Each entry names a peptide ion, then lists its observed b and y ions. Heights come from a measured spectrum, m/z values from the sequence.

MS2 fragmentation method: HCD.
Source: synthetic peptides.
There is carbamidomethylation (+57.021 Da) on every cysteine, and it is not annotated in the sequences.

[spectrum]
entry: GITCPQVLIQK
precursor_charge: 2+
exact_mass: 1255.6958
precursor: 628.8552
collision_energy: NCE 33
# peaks
825.519 100 (y7)
171.113 21 (b2)
413.263 19 (y7²⁺)
501.340 17 (y4)
1086.598 15 (y9)
272.160 13 (b3)
388.255 13 (y3)
985.550 12 (y8)
600.408 11 (y5)
275.171 11 (y2)
147.113 10 (y1)
493.279 7 (y8²⁺)
728.466 5 (y6)
432.191 2 (b4)
982.539 1 (b9)

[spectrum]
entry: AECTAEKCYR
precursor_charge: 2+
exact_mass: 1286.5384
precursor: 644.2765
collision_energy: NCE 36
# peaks
826.388 100 (y6)
626.308 100 (y4)
927.435 51 (y7)
544.237 50 (y8²⁺)
1087.466 49 (y8)
755.350 46 (y5)
175.119 39 (y1)

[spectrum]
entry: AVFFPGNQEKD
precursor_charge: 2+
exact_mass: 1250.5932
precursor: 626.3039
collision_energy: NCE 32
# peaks
787.358 100 (y7)
318.181 28 (b3)
394.183 24 (y7²⁺)
171.113 22 (b2)
934.427 20 (y8)
1081.495 11 (y9)
690.305 8 (y6)
467.717 4 (y8²⁺)
262.140 3 (y2)
633.284 3 (y5)
519.241 1 (y4)
391.182 1 (y3)
465.250 1 (b4)
134.045 1 (y1)

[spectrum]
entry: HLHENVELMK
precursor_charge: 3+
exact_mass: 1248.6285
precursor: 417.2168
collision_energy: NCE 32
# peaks
316.151 100 (b5²⁺)
147.113 69 (y1)
430.206 54 (b7²⁺)
278.153 42 (y2)
365.685 41 (b6²⁺)
251.150 38 (b2)
859.406 31 (b7)
388.209 30 (b3)
520.280 28 (y4)
259.130 27 (b4²⁺)
631.295 26 (b5)
391.237 25 (y3)
194.608 21 (b3²⁺)
730.363 17 (b6)
517.252 12 (b4)
619.348 11 (y5)
733.391 9 (y6)
486.749 6 (b8²⁺)
500.250 6 (y8²⁺)
972.490 5 (b8)
862.434 4 (y7)
556.792 2 (y9²⁺)
310.178 1 (y5²⁺)

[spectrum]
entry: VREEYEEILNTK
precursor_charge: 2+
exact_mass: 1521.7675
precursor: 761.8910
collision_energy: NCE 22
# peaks
1161.579 100 (b9)
1048.495 88 (b8)
362.203 77 (y3)
688.838 73 (b11²⁺)
248.160 68 (y2)
1275.622 67 (b10)
935.411 53 (b7)
588.372 50 (y5)
475.287 47 (y4)
1376.669 37 (b11)
806.368 32 (b6)
514.262 26 (b4)
147.113 25 (y1)
256.177 22 (b2)
524.751 19 (b8²⁺)

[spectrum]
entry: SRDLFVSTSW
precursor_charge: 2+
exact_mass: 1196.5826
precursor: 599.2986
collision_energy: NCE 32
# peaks
205.097 100 (y1)
292.129 96 (y2)
718.388 81 (b6)
993.500 62 (b9)
619.320 60 (b5)
906.468 43 (b8)
805.420 38 (b7)
472.251 11 (b4)
359.167 9 (b3)
359.698 6 (b6²⁺)
393.177 5 (y3)
310.164 3 (b5²⁺)
403.214 3 (b7²⁺)
244.140 2 (b2)
480.209 2 (y4)

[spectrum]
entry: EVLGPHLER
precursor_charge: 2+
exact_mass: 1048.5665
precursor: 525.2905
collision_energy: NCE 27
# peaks
411.235 100 (y7²⁺)
708.379 83 (y6)
821.463 63 (y7)
229.118 43 (b2)
651.357 43 (y5)
354.693 41 (y6²⁺)
326.182 20 (y5²⁺)
460.769 15 (y8²⁺)
175.119 11 (y1)
417.246 11 (y3)
304.162 8 (y2)
554.305 7 (y4)
342.202 5 (b3)
875.462 4 (b8)
277.656 4 (y4²⁺)
399.224 4 (b4)
633.336 3 (b6)
746.420 2 (b7)
920.531 1 (y8)